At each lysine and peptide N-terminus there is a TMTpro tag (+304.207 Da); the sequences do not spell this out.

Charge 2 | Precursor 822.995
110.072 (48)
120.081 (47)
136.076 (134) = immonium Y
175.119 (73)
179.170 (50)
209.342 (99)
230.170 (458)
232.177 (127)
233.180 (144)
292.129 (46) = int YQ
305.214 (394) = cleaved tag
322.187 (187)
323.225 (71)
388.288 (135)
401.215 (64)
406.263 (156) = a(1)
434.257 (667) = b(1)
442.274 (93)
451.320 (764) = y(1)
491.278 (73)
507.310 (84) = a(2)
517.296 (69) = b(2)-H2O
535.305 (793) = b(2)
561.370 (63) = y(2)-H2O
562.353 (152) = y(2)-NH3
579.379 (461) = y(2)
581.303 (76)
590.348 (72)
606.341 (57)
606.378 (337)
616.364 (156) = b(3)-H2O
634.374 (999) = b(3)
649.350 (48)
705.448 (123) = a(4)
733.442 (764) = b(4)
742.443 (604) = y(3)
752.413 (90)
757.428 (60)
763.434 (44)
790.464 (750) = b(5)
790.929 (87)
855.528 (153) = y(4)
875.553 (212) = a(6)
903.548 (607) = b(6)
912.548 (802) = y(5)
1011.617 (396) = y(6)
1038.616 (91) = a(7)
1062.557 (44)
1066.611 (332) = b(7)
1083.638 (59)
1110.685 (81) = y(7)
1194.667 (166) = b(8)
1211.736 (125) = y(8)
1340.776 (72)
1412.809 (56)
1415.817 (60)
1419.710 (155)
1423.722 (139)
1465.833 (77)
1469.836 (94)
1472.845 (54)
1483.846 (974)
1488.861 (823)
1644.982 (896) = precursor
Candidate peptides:
  ETVVGLYQK, probability 99%
Share of listed intensity explained: 68%; Cleavages seen: 8 of 8; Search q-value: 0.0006; Observed mass: 1643.975 Da

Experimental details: The sample under study is from Homo sapiens. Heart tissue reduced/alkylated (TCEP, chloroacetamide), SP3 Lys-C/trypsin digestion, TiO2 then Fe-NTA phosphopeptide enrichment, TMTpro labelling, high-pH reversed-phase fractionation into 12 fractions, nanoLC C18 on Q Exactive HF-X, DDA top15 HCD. Peptides were generated by digestion with trypsin. The measurements were made on Q Exactive HF-X. Note that fragments of known charge are reported as if singly charged.